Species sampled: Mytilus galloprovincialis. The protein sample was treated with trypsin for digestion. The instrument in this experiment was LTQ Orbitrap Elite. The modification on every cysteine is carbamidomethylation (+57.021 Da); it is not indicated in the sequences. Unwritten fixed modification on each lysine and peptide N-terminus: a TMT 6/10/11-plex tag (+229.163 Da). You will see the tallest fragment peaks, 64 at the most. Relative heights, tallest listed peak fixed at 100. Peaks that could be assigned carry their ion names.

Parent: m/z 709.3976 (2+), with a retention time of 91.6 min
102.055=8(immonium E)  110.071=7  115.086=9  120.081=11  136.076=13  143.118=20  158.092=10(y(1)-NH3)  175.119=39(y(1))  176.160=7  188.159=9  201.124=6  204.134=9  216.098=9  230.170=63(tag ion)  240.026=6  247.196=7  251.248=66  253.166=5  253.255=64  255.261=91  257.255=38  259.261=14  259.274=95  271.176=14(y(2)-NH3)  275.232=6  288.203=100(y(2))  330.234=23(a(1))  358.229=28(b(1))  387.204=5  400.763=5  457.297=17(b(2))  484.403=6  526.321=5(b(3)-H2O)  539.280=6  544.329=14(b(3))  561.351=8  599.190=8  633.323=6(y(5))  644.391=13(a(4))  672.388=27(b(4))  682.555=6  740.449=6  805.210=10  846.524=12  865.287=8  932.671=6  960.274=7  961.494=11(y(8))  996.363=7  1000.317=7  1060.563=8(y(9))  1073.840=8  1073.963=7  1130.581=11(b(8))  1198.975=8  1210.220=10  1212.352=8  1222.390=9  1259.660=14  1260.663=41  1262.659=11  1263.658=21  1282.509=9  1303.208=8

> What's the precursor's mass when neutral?
(m/z − 1.00728) × 2 = 1416.781 Da.

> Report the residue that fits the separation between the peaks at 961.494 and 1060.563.
The gap amounts to 99.069; the matching residue is valine (V) at residue mass 99.068.

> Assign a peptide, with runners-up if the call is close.
QVSQIETDLR
Estimated probability: 0.99

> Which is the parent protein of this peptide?
V-type proton ATPase subunit C (MGAL_10B043663, A0A8B6F4X5), residues 152 to 161.

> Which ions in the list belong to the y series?
y1, y2, y5, y8 and y9.